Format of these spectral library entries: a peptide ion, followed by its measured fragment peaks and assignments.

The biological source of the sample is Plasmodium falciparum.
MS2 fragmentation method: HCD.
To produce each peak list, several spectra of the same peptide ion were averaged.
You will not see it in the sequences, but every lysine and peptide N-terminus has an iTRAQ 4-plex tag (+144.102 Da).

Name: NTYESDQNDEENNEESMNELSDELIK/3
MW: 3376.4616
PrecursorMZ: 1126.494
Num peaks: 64
110.072 120
129.103 61
133.061 39
136.076 188 imm Y
145.109 145 tag ion
175.120 55
183.150 45
184.072 67
185.056 38 int(SD-H2O)
199.072 54 int(ES-H2O)
200.140 36
201.124 59 int(LS)
202.083 50 int(ND-CO)
203.067 34 int(SD)
212.067 77
212.104 47
213.088 68
214.120 36
216.099 85 int(DQ-CO)
217.083 33 int(ES)
226.083 114
226.120 31
227.067 47 int(DE-H2O)
228.135 60
228.183 49
229.094 157 int(NN)
230.078 91 int(ND)
241.083 90 int(EE-H2O)
243.135 32 int(EL)
244.094 173 int(DQ)
245.078 87 int(DE)
259.093 78 int(EE)
259.153 115 b1
291.216 999 y1
316.151 42 int(LSD)
323.100 35
328.115 50
332.110 70 int(ESD)
341.110 60
357.178 41 int(NEL)
360.207 108
404.301 410 y2
405.261 71
438.286 36
445.195 56 int(ELSD)
479.239 66
517.385 141 y3
523.265 120 b3
646.429 155 y4
652.309 303 b4
683.397 40
721.329 44 b5-H2O
739.341 66 b5
761.455 98 y5
836.355 48 b6-H2O
848.489 224 y6
854.367 221 b6
961.571 114 y7
982.430 112 b7
1096.472 73 b8
1204.658 64 y9
1211.496 83 b9
1340.534 32 b10
1422.717 37
P(correct): 99%

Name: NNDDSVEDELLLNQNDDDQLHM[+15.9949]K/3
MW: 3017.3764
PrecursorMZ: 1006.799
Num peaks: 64
101.071 164 imm Q
102.055 259 imm E
110.072 336 imm H
129.103 374
133.061 171
136.076 470
145.108 328 tag ion
175.119 221
184.072 142
201.124 193
202.083 143
212.067 174
212.104 196
213.088 132
226.083 147
226.119 152
227.067 141
228.135 196
229.094 268
229.119 176
230.078 298
231.062 141
240.135 146
244.094 176
245.078 377
259.153 152 b1
291.216 999 y1
374.253 244 y2-CH4SO
392.263 203
405.260 168
417.247 232
420.259 179
438.251 140 y2
488.222 272 b3
506.308 228
511.313 291 y3-CH4SO
516.254 183
575.309 199 y3
603.250 381 b4
621.334 176
622.294 243
631.283 191
645.359 209
736.362 172
746.307 197
748.309 235
771.340 179 b6-H2O
789.351 379 b6
861.337 191
862.351 421
908.409 541
918.396 332 b7
974.108 157
975.437 261
976.358 195
1033.421 438 b8
1055.480 299
1089.477 172
1162.462 673 b9
1275.552 401 b10
1283.587 164
1317.579 242
1388.623 145 b11
1435.483 191
P(correct): 99%